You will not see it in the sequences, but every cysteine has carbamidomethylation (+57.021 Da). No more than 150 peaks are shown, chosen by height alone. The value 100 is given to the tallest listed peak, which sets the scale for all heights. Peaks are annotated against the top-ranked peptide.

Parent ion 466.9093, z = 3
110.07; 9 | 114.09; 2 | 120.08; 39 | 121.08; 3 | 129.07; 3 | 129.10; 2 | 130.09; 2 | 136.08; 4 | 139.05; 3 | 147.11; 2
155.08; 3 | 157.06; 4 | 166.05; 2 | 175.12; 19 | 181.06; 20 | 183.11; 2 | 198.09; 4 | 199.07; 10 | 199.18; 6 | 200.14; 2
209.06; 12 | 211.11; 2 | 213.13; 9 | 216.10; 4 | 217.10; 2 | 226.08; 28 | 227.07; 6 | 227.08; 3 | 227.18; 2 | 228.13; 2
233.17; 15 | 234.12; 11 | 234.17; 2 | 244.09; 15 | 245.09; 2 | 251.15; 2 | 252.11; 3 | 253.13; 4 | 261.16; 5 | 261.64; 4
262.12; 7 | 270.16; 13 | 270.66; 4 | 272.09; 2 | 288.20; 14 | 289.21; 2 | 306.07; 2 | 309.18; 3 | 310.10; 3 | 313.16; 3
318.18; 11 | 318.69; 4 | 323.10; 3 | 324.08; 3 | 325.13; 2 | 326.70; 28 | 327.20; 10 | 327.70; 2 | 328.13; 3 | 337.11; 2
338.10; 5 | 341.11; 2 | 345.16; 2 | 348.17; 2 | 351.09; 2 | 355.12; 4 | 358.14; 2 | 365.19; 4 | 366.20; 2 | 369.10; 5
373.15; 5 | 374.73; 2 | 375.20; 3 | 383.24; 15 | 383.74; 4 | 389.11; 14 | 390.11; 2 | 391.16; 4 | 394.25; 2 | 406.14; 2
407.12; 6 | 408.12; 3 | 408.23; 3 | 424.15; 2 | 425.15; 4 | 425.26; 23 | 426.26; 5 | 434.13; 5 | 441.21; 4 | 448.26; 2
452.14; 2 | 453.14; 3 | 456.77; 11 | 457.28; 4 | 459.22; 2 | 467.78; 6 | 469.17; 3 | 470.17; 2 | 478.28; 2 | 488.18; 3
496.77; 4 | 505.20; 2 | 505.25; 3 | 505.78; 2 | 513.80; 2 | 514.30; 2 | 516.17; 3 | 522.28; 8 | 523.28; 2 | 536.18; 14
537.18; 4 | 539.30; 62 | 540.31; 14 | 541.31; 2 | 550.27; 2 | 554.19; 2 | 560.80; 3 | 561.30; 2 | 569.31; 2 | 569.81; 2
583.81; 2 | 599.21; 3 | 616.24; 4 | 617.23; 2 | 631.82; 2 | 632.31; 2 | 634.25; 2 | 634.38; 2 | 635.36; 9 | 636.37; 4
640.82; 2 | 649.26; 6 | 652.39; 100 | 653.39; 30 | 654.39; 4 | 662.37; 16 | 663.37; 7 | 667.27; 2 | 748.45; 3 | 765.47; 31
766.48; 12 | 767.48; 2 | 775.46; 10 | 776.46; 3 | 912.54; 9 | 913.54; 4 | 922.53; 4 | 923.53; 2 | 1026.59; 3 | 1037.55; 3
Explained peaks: 175.12 is y1; 288.20 is y2; 425.26 is y3; 213.13 is y3++; 539.30 is y4; 270.16 is y4++; 652.39 is y5; 326.70 is y5++; 765.47 is y6; 383.24 is y6++; 912.54 is y7; 456.77 is y7++; 1026.59 is y8; 513.80 is y8++; 244.09 is b2; 634.25 is b5; 408.23 is y3-NH3; 522.28 is y4-NH3; 261.64 is y4-NH3++; 635.36 is y5-NH3; 318.18 is y5-NH3++; 748.45 is y6-NH3; 374.73 is y6-NH3++; 448.26 is y7-NH3++; 569.31 is y9-H2O++; 226.08 is b2-H2O; 227.07 is b2-NH3; 355.12 is b3-H2O; 469.17 is b4-H2O; 616.24 is b5-H2O; 216.10 is a2; 199.18 is internal IL-CO; 200.14 is internal LN-CO; 227.18 is internal IL; 228.13 is internal LN; 233.17 is internal FI-CO; 234.12 is internal NF-CO; 251.15 is internal HL; 252.11 is internal NH; 261.16 is internal FI; 262.12 is internal NF; 358.14 is internal NEN; 365.19 is internal LNH; 373.15 is internal ENF-H2O; 375.20 is internal NFI; 391.16 is internal ENF; 478.28 is internal ILNH; 505.20 is internal NENF; 110.07 is H immonium; 120.08 is F immonium; 121.08 is F immonium M+1; 227.08 is b2-H2O M+1; 234.17 is internal FI-CO M+1; 245.09 is b2 M+1; 270.66 is y4++ M+1; 289.21 is y2 M+1; 318.69 is y5-NH3++ M+1; 327.20 is y5++ M+1; 327.70 is y5++ M+2; 366.20 is internal LNH M+1; 383.74 is y6++ M+1; 426.26 is y3 M+1; 457.28 is y7++ M+1; 514.30 is y8++ M+1; 523.28 is y4-NH3 M+1; 540.31 is y4 M+1; 541.31 is y4 M+2; 569.81 is y9-H2O++ M+1; 636.37 is y5-NH3 M+1; 653.39 is y5 M+1; 654.39 is y5 M+2; 766.48 is y6 M+1; 767.48 is y6 M+2; 913.54 is y7 M+1
Matches:
1. ENENFILNHLR	0.99
Modifications: none
Formula: C61H95N19O19
Calculated mass: 1397.7052 Da
Explained intensity: 70%
Cleavages seen: 9 of 10
Protein: Alanine--tRNA ligase (alaS, A0A857DI90)
Species: Dehalobacter restrictus
Precursor neutral mass: 1397.706 Da
Residues whose order the peaks leave open: E1-N2

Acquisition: The sample derives from Dehalobacter restrictus. The proteins underwent trypsin digestion. Setup: Orbitrap Exploris 480, HCD.